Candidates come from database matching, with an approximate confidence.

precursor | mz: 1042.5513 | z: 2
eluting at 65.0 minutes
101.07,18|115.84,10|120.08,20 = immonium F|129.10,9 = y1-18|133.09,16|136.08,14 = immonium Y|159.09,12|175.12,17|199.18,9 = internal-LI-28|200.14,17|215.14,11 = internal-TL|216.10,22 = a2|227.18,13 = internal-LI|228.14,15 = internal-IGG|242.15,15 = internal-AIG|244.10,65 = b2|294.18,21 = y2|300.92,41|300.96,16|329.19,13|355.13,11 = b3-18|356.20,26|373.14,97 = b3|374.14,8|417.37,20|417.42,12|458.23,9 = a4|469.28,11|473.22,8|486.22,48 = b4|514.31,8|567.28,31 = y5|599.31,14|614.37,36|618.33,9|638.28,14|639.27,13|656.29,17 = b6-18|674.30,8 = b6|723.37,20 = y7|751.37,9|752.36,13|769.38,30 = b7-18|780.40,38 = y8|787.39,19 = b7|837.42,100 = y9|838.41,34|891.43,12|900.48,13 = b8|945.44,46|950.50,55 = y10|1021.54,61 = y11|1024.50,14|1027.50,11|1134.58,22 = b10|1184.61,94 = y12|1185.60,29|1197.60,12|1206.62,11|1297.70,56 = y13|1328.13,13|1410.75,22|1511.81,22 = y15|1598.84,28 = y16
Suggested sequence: NEEISTLIYAIGGGVGTDFK (strong)
PTMs: none | Elemental formula: C93H146N22O32 | Precursor error: +19.5 ppm | Explained intensity: 64% | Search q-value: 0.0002 | Residues whose order the peaks leave open: N1-E2, G14-V15, G16-D18, F19-K20

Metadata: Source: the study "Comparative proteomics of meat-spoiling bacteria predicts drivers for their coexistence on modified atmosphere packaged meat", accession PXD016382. Conditions of this sample: material: bacterial cells; medium: meat simulation medium; time: exponential growth phase. Protein cleavage by trypsin. How were the spectra acquired? On Q Exactive HF-X, using HCD.